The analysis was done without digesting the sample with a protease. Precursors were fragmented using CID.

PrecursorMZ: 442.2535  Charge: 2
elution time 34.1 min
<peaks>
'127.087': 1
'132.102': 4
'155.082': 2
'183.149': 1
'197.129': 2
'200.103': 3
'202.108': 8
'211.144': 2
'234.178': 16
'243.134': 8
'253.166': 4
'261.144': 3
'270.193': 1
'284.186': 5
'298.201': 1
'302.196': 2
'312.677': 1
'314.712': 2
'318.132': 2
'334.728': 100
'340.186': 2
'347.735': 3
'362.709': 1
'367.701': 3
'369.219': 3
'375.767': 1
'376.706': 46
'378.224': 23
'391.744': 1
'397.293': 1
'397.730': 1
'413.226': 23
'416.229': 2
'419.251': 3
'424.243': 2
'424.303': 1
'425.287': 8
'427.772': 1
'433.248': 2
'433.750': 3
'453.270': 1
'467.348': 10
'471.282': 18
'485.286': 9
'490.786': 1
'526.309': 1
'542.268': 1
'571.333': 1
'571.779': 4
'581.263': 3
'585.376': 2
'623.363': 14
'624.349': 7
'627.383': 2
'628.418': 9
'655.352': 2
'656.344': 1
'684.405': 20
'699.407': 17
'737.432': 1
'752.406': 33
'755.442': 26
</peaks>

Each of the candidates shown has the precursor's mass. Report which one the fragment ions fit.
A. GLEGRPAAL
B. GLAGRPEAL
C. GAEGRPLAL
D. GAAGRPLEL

D fits best. Matching the b and y ions to the spectrum gives 3 for A, 3 for B, 5 for C and 12 for D.

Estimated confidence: 99%
Fragment matches:
132.102 y1
183.149 PL-CO internal
200.103 b3
211.144 PL internal
243.134 y2-H2O
261.144 y2
340.186 PLE internal
367.701 b8-H2O^2+
369.219 y7-H2O^2+
376.706 b8^2+
378.224 y7^2+
413.226 b5
433.248 p-H2O^2+
453.270 y4-H2O
471.282 y4
623.363 b7
627.383 y5
684.405 y6
737.432 y7-H2O
752.406 b8
755.442 y7